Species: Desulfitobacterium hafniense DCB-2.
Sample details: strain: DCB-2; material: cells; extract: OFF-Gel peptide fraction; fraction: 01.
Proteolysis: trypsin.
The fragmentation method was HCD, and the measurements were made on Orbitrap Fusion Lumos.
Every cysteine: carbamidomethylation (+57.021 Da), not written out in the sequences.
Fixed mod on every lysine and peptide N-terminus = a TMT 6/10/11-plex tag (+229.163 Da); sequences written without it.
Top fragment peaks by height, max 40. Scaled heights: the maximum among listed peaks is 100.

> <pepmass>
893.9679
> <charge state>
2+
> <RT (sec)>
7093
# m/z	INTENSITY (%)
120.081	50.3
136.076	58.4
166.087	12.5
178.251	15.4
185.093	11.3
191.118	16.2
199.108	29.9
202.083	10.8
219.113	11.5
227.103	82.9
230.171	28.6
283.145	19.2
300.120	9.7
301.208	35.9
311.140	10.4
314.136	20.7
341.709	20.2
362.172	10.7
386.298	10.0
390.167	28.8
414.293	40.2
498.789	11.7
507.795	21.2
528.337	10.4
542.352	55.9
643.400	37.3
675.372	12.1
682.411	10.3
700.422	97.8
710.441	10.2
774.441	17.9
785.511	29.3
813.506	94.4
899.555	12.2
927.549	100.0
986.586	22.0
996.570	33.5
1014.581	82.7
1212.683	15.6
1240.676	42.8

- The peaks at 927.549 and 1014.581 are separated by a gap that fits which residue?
  The spacing of 87.032 matches serine (S), whose residue mass is 87.032.

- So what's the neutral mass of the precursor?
  1785.921 Da, found by subtracting 1.00728 from the m/z and multiplying the difference by 2.

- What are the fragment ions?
  y1 +F (166.09) | b1 +A (301.21) | b2 +I (414.29) | b3 +Q (542.35) | b4 +T (643.40) | b5 +G (700.42) | b6 +L (813.51) | b7 +N (927.55) | b8 +S (1014.58) | b10 +PE (1240.68) | y2-H2O (219.11) | b5-H2O (682.41) | b8-H2O (996.57) | a2 (386.30) | a6 (785.51) | a7 (899.56) | a8 (986.59) | a10 (1212.68) | internal SP (185.09) | internal PE-CO (199.11) | internal NS (202.08) | internal PE (227.10) | internal YF-CO (283.15) | internal YF (311.14) | internal SPE (314.14) | internal PEY (390.17) | immonium F (120.08) | immonium Y (136.08) | whole tag (230.17)

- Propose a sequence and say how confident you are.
  AIQTGLNSPEYFAF
ID confidence: 99%
Lower-ranked matches: none